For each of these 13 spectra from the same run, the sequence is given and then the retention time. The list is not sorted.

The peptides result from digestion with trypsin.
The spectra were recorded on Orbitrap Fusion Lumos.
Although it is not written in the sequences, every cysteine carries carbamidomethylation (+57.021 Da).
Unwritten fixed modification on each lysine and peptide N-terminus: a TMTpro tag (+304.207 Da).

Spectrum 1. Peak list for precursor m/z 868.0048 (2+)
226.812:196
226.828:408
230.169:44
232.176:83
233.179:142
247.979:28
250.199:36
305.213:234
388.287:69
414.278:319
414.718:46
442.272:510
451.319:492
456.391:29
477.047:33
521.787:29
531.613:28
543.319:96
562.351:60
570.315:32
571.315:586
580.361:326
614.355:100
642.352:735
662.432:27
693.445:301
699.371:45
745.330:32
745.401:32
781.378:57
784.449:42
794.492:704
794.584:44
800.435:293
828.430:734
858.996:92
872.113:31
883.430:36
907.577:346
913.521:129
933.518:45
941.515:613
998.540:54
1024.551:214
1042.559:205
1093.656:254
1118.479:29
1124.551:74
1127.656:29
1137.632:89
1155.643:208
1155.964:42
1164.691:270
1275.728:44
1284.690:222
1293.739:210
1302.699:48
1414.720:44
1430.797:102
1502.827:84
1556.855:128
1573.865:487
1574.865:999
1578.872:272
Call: HEAWITLEK (confidence 0.99)
Matched peaks: 451.319 [y1 +K] | 580.361 [y2 +E] | 693.445 [y3 +L] | 794.492 [y4 +T] | 907.577 [y5 +I] | 1093.656 [y6 +W] | 1164.691 [y7 +A] | 1293.739 [y8 +E] | 442.272 [b1 +H] | 571.315 [b2 +E] | 642.352 [b3 +A] | 828.430 [b4 +W] | 414.718 [b4++] | 941.515 [b5 +I] | 1042.559 [b6 +T] | 521.787 [b6++] | 1155.643 [b7 +L] | 1284.690 [b8 +E] | 562.351 [y2-H2O] | 1275.728 [y8-H2O] | 1024.551 [b6-H2O] | 1137.632 [b7-H2O] | 414.278 [a1] | 543.319 [a2] | 614.355 [a3] | 800.435 [a4] | 913.521 [a5] | 1127.656 [a7] | 858.996 [p-H2O++] | 305.213 [tag ion]
RT (min): 66.2

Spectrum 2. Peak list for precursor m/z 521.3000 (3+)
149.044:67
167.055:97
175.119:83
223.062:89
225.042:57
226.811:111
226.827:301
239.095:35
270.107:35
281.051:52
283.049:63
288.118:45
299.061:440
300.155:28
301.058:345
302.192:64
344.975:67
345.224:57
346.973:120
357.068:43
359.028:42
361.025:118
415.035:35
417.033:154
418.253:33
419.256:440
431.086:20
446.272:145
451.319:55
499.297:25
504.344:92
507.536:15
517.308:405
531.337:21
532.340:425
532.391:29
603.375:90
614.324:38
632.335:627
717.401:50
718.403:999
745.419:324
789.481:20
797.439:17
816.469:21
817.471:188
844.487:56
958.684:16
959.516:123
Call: NIADVLDATVAR (confidence 0.99)
Matched peaks: 175.119 [y1 +R] | 345.224 [y3 +VA] | 446.272 [y4 +T] | 517.308 [y5 +A] | 632.335 [y6 +D] | 745.419 [y7 +L] | 844.487 [y8 +V] | 959.516 [y9 +D] | 419.256 [b1 +N] | 532.340 [b2 +I] | 603.375 [b3 +A] | 718.403 [b4 +D] | 817.471 [b5 +V] | 499.297 [y5-H2O] | 614.324 [y6-H2O] | 504.344 [a2] | 789.481 [a5] | 270.107 [int. DAT-H2O] | 288.118 [int. DAT] | 300.155 [int. IAD]
RT (min): 81.0

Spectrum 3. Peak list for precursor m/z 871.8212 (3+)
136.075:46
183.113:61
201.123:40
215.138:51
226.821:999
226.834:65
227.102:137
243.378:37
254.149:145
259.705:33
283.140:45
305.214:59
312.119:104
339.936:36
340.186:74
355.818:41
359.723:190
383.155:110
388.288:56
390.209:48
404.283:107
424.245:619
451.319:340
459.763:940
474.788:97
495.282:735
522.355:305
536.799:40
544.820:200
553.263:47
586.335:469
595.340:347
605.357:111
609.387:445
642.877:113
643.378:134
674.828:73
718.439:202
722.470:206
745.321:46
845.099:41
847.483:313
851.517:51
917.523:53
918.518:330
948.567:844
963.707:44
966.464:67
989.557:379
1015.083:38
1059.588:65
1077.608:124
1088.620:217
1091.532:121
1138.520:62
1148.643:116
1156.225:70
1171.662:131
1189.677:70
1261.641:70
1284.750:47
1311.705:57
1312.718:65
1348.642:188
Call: VGGSLEAAVTLYAEPELSAK (confidence 0.99)
Matched peaks: 451.319 [y1 +K] | 522.355 [y2 +A] | 609.387 [y3 +S] | 722.470 [y4 +L] | 851.517 [y5 +E] | 948.567 [y6 +P] | 474.788 [y6++] | 1077.608 [y7 +E] | 1148.643 [y8 +A] | 1311.705 [y9 +Y] | 404.283 [b1 +V] | 605.357 [b4 +GGS] | 718.439 [b5 +L] | 847.483 [b6 +E] | 918.518 [b7 +A] | 989.557 [b8 +A] | 1088.620 [b9 +V] | 1189.677 [b10 +T] | 1059.588 [y7-H2O] | 1171.662 [b10-H2O] | 1284.750 [b11-H2O] | 340.186 [int. PEL] | 136.075 [immonium Y] | 305.214 [tag ion] | 1312.718 [y9 13C]
RT (min): 86.8

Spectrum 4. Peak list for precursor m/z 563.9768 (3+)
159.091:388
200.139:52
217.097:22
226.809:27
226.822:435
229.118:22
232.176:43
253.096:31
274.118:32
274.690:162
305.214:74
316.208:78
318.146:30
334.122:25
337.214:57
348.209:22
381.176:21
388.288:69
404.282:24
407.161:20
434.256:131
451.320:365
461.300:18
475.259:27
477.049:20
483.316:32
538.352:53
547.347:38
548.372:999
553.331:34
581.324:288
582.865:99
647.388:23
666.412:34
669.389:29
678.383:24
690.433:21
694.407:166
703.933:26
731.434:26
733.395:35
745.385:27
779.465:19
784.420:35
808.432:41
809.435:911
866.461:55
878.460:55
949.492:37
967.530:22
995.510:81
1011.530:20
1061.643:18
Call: EFLDWM(ox)PK (confidence 0.99)
Matched peaks: 451.320 [y1 +K] | 548.372 [y2 +P] | 274.690 [y2++] | 348.209 [y3++ +M(ox)] | 434.256 [b1 +E] | 581.324 [b2 +F] | 694.407 [b3 +L] | 809.435 [b4 +D] | 995.510 [b5 +W] | 678.383 [y3-NH3] | 316.208 [y3-CH4SO++] | 553.331 [a2] | 666.412 [a3] | 229.118 [int. LD] | 334.122 [int. WM(ox)] | 159.091 [immonium W] | 305.214 [tag ion]
RT (min): 80.2

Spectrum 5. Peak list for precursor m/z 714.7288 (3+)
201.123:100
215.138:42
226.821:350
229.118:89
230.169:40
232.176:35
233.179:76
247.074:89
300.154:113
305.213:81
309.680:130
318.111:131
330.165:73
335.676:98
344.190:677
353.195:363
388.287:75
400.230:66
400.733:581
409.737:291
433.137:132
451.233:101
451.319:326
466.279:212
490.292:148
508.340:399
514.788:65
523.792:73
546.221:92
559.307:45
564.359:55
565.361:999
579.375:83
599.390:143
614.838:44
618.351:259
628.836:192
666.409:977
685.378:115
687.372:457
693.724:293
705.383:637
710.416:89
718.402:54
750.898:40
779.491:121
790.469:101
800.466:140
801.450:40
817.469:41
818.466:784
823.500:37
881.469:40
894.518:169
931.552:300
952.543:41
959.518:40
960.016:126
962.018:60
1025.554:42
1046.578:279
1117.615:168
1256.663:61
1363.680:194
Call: GQQSIIDAMDITGGK (confidence 0.99)
Matched peaks: 451.319 [y1 +K] | 508.340 [y2 +G] | 565.361 [y3 +G] | 666.409 [y4 +T] | 779.491 [y5 +I] | 894.518 [y6 +D] | 1025.554 [y7 +M] | 490.292 [b2 +GQ] | 618.351 [b3 +Q] | 705.383 [b4 +S] | 818.466 [b5 +I] | 931.552 [b6 +I] | 1046.578 [b7 +D] | 1117.615 [b8 +A] | 1363.680 [b10 +MD] | 687.372 [b4-H2O] | 790.469 [a5] | 201.123 [int. SI] | 215.138 [int. IT] | 229.118 [int. ID] | 247.074 [int. MD] | 300.154 [int. IDA] | 318.111 [int. DAM] | 330.165 [int. DIT] | 433.137 [int. DAMD] | 305.213 [tag ion]
RT (min): 77.6

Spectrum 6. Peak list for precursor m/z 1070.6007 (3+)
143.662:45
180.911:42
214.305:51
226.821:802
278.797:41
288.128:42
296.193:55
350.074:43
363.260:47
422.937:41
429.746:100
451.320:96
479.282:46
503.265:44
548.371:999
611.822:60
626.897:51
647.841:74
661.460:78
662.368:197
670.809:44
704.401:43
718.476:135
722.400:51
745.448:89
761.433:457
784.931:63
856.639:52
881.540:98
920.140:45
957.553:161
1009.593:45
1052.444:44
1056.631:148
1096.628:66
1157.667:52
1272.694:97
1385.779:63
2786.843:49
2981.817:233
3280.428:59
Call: ELDVPVVTDLGSGSLVDLSQYGLPK (confidence 0.99)
Matched peaks: 451.320 [y1 +K] | 548.371 [y2 +P] | 661.460 [y3 +L] | 718.476 [y4 +G] | 881.540 [y5 +Y] | 1009.593 [y6 +Q] | 1096.628 [y7 +S] | 662.368 [b3 +ELD] | 761.433 [b4 +V] | 957.553 [b6 +PV] | 1056.631 [b7 +V] | 1157.667 [b8 +T] | 1272.694 [b9 +D] | 1385.779 [b10 +L] | 296.193 [int. VPV]
RT (min): 91.6

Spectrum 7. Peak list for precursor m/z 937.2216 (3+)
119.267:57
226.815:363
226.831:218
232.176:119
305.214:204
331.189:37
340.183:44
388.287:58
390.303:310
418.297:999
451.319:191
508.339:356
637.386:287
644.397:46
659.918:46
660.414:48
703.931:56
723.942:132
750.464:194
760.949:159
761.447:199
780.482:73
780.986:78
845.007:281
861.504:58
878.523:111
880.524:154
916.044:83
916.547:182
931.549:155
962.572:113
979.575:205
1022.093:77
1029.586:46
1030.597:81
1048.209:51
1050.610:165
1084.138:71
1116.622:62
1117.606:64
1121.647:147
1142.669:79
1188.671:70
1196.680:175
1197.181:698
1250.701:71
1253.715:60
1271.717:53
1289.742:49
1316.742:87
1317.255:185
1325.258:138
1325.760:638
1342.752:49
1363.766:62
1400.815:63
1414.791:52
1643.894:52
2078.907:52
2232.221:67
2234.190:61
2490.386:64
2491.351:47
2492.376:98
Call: IPELEKQLEAATQLEGK (confidence 0.99)
Matched peaks: 451.319 [y1 +K] | 508.339 [y2 +G] | 637.386 [y3 +E] | 750.464 [y4 +L] | 878.523 [y5 +Q] | 979.575 [y6 +T] | 1050.610 [y7 +A] | 1121.647 [y8 +A] | 1250.701 [y9 +E] | 1363.766 [y10 +L] | 962.572 [y12++ +KQ] | 1196.680 [y16++] | 418.297 [b1 +I] | 644.397 [b3 +PE] | 659.918 [b6++ +LEK] | 723.942 [b7++ +Q] | 780.482 [b8++ +L] | 845.007 [b9++ +E] | 880.524 [b10++ +A] | 916.044 [b11++ +A] | 1030.597 [b13++ +TQ] | 861.504 [y5-NH3] | 1022.093 [b13-NH3++] | 1142.669 [b15-H2O++] | 390.303 [a1] | 931.549 [p-NH3+++] | 340.183 [int. PEL] | 1029.586 [int. PELEKQ] | 305.214 [tag ion] | 660.414 [b6++ 13C] | 780.986 [b8++ 13C]
RT (min): 86.2

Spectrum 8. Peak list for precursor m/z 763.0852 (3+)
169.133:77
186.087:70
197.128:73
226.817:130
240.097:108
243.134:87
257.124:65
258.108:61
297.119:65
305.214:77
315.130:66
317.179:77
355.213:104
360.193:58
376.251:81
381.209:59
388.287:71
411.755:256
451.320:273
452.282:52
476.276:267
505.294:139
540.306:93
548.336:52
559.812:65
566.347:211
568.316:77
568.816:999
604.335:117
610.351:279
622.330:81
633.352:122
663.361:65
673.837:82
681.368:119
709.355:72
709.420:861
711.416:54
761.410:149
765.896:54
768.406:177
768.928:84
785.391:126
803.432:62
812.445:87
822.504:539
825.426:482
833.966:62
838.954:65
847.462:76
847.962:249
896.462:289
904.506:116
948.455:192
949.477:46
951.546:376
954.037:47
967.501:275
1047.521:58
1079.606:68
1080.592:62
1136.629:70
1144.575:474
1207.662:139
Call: FSAVLEQGAIAAGSDDK (confidence 0.99)
Matched peaks: 451.320 [y1 +K] | 566.347 [y2 +D] | 681.368 [y3 +D] | 768.406 [y4 +S] | 825.426 [y5 +G] | 896.462 [y6 +A] | 967.501 [y7 +A] | 1080.592 [y8 +I] | 452.282 [b1 +F] | 610.351 [b3 +SA] | 709.420 [b4 +V] | 822.504 [b5 +L] | 951.546 [b6 +E] | 1079.606 [b7 +Q] | 1136.629 [b8 +G] | 1207.662 [b9 +A] | 548.336 [y2-H2O] | 663.361 [y3-H2O] | 186.087 [int. QG] | 240.097 [int. EQ-H2O] | 243.134 [int. LE] | 257.124 [int. QGA] | 258.108 [int. EQ] | 297.119 [int. EQG-H2O] | 315.130 [int. EQG] | 305.214 [tag ion]
Probably co-isolated: AEQQLDKDSAIVPVYYYVNAR, 4+, precursor 763.42. Ions: 505.294 [b2] | 622.330 [y5] | 633.352 [b3] | 761.410 [b4] | 785.391 [y6] | 948.455 [y7] | 1047.521 [y8] | 1144.575 [y9]
RT (min): 78.9

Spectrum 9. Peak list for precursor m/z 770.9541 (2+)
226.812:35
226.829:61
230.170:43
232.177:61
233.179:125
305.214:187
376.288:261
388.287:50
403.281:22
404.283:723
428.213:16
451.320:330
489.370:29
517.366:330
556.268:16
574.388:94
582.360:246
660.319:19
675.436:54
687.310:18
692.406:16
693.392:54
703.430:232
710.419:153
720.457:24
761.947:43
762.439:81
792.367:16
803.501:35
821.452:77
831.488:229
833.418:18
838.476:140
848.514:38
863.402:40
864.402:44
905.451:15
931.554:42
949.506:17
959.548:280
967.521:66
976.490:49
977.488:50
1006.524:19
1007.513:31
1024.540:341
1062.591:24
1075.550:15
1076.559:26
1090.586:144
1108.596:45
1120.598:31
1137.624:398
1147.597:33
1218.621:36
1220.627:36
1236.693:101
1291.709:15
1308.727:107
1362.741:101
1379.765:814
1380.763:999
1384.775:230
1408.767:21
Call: VIGEQQMK (confidence 0.99)
Matched peaks: 451.320 [y1 +K] | 582.360 [y2 +M] | 710.419 [y3 +Q] | 838.476 [y4 +Q] | 967.521 [y5 +E] | 1024.540 [y6 +G] | 1137.624 [y7 +I] | 404.283 [b1 +V] | 517.366 [b2 +I] | 574.388 [b3 +G] | 703.430 [b4 +E] | 831.488 [b5 +Q] | 959.548 [b6 +Q] | 1090.586 [b7 +M] | 692.406 [y3-H2O] | 693.392 [y3-NH3] | 821.452 [y4-NH3] | 949.506 [y5-H2O] | 1006.524 [y6-H2O] | 1007.513 [y6-NH3] | 1120.598 [y7-NH3] | 376.288 [a1] | 489.370 [a2] | 675.436 [a4] | 931.554 [a6] | 1062.591 [a7] | 761.947 [p-H2O++] | 762.439 [p-NH3++] | 428.213 [int. IGEQ] | 305.214 [tag ion]
RT (min): 54.4

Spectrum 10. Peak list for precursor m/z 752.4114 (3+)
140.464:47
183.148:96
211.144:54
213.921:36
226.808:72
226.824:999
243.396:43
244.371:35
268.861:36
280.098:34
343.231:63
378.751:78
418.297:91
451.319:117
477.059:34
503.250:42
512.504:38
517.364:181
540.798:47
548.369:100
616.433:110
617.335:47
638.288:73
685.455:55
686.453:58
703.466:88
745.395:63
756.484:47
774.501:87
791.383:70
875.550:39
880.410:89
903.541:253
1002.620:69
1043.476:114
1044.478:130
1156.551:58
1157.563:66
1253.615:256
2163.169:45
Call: LVVSAEVPLYEIYQGDR (confidence 0.99)
Matched peaks: 638.288 [y5] | 880.410 [y7 +EI] | 1043.476 [y8 +Y] | 1156.551 [y9 +L] | 1253.615 [y10 +P] | 418.297 [b1 +L] | 517.364 [b2 +V] | 616.433 [b3 +V] | 703.466 [b4 +S] | 774.501 [b5 +A] | 903.541 [b6 +E] | 1002.620 [b7 +V] | 685.455 [b4-H2O] | 756.484 [b5-H2O] | 875.550 [a6] | 503.250 [int. PLYE] | 1044.478 [y8 13C] | 1157.563 [y9 13C]
RT (min): 87.2

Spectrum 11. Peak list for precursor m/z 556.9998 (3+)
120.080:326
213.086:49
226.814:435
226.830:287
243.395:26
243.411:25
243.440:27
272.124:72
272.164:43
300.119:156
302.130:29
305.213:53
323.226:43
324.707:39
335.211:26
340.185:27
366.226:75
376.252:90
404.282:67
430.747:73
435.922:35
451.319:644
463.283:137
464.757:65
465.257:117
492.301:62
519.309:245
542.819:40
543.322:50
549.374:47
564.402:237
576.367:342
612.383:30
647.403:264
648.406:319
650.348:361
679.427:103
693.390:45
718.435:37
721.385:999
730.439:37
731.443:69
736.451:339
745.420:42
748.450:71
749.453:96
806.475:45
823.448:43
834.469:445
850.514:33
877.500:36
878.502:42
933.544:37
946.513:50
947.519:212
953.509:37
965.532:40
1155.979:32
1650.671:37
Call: VDMALVGDIK (confidence 0.99)
Matched peaks: 451.319 [y1 +K] | 564.402 [y2 +I] | 679.427 [y3 +D] | 736.451 [y4 +G] | 404.282 [b1 +V] | 519.309 [b2 +D] | 650.348 [b3 +M] | 721.385 [b4 +A] | 834.469 [b5 +L] | 933.544 [b6 +V] | 718.435 [y4-H2O] | 693.390 [a4] | 806.475 [a5] | 272.124 [int. VGD] | 305.213 [tag ion]
RT (min): 81.0

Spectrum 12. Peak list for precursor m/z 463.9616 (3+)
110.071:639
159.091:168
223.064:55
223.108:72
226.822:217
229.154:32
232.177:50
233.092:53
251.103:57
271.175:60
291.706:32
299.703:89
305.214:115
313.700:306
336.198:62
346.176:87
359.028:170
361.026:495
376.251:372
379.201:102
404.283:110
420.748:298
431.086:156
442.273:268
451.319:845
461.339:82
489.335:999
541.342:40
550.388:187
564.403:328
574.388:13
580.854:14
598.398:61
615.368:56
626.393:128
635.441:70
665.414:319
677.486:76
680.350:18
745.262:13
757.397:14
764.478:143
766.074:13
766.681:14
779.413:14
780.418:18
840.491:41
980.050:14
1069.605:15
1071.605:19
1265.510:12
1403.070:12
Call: ALHVDVK (confidence 0.99)
Matched peaks: 451.319 [y1 +K] | 550.388 [y2 +V] | 665.414 [y3 +D] | 764.478 [y4 +V] | 376.251 [b1 +A] | 489.335 [b2 +L] | 626.393 [b3 +H] | 313.700 [b3++] | 840.491 [b5 +VD] | 420.748 [b5++] | 442.273 [y5-H2O++] | 461.339 [a2] | 598.398 [a3] | 110.071 [immonium H] | 305.214 [tag ion]
RT (min): 53.0

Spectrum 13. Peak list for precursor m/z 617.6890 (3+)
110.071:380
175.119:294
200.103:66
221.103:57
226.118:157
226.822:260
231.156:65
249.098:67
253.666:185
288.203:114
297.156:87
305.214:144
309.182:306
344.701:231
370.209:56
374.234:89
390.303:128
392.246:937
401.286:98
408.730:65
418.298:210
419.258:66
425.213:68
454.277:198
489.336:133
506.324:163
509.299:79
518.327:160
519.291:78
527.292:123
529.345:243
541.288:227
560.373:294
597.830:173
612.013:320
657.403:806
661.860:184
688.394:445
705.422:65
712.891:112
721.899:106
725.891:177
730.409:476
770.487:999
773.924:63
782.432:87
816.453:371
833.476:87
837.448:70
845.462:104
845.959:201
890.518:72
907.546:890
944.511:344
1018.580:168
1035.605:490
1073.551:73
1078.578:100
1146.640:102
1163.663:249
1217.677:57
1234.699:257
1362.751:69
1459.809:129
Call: SPQAQQHLQQLLR (confidence 0.99)
Matched peaks: 175.119 [y1 +R] | 288.203 [y2 +L] | 401.286 [y3 +L] | 529.345 [y4 +Q] | 657.403 [y5 +Q] | 770.487 [y6 +L] | 907.546 [y7 +H] | 454.277 [y7++] | 1035.605 [y8 +Q] | 1163.663 [y9 +Q] | 1234.699 [y10 +A] | 1362.751 [y11 +Q] | 1459.809 [y12 +P] | 730.409 [y12++] | 392.246 [b1 +S] | 688.394 [b4 +PQA] | 816.453 [b5 +Q] | 944.511 [b6 +Q] | 541.288 [b7++ +H] | 597.830 [b8++ +L] | 661.860 [b9++ +Q] | 725.891 [b10++ +Q] | 782.432 [b11++ +L] | 890.518 [y7-NH3] | 1018.580 [y8-NH3] | 1146.640 [y9-NH3] | 1217.677 [y10-NH3] | 721.899 [y12-NH3++] | 773.924 [b11-NH3++] | 612.013 [p-NH3+++] | 200.103 [int. QA] | 226.118 [int. PQ] | 297.156 [int. PQA] | 370.209 [int. LQQ] | 425.213 [int. PQAQ] | 110.071 [immonium H] | 305.214 [tag ion]
RT (min): 55.9